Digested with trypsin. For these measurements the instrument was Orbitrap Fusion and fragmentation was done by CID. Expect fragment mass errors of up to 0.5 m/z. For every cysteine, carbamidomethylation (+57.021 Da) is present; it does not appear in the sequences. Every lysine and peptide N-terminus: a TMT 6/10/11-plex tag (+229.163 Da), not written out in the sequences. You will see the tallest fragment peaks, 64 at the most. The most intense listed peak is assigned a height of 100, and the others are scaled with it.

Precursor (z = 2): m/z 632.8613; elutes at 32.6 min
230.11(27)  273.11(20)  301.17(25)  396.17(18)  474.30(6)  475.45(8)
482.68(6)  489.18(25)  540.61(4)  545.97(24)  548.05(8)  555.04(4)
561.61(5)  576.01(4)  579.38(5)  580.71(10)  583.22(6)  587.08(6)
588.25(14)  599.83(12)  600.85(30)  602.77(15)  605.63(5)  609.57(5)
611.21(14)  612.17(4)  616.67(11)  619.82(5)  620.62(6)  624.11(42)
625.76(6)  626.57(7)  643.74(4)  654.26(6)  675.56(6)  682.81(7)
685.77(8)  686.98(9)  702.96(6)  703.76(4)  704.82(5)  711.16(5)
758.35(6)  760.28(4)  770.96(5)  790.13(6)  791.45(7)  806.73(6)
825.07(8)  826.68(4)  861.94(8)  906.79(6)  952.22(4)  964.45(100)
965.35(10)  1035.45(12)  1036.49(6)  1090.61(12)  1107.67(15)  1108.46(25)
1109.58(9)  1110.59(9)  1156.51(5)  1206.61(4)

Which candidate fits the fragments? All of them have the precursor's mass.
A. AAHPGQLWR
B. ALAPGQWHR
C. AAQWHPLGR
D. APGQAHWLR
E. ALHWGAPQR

Option D. Series b and y, matched ions: 9 for A, 6 for B, 6 for C, 13 for D and 5 for E.

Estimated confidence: 95%
Peak labels: 474.30 = y3 +WLR | 611.21 = y4 +H | 964.45 = y8 | 482.68 = y8 2+ | 301.17 = b1 +A | 583.22 = b4 +PGQ | 654.26 = b5 +A | 791.45 = b6 +H | 396.17 = b6 2+ | 489.18 = b7 2+ +W | 1090.61 = b8 +L | 545.97 = b8 2+ | 273.11 = a1 | 624.11 = precursor-H2O 2+ | 612.17 = y4 M+1 | 965.35 = y8 M+1